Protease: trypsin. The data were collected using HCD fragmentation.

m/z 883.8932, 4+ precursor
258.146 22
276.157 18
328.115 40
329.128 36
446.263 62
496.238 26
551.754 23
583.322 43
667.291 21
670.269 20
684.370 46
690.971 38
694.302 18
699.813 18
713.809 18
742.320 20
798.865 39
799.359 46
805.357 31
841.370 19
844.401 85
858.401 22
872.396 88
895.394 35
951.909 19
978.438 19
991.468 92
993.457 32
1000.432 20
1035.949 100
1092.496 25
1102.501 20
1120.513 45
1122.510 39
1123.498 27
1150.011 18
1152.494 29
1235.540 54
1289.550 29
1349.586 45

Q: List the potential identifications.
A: APC(+57.02)VEHFSSHHHGLFPDDLNDEFC(+57.02)THGLEK
Chance of being right: 98%

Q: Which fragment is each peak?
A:
| m/z | ion |
|---|---|
| 1035.949 | b18++ |
| 991.468 | y8 |
| 872.396 | b15++ |
| 844.401 | y7 |
| 446.263 | y4 |
| 1235.540 | y10 |
| 799.359 | b14++ isotope |
| 684.370 | y6 |
| 1120.513 | y9 |
| 1349.586 | y11 |
| 583.322 | y5 |
| 328.115 | int PDD |
| 798.865 | b14++ |
| 1122.510 | y19++ |
| 690.971 | b18+++ |
| 329.128 | b3 |
| 895.394 | y15++ |
| 1152.494 | b10 |
| 1289.550 | b11 |
| 496.238 | y8++ |
| 1092.496 | b19++ |
| 551.754 | y9-H2O++ |
| 258.146 | y2-H2O |
| 670.269 | int PDDLND |
| 1102.501 | y9-H2O |
| 742.320 | b13++ |
| 841.370 | b7 |
| 978.438 | b17++ |
| 713.809 | b12++ |
| 276.157 | y2 |
| 694.302 | b6 |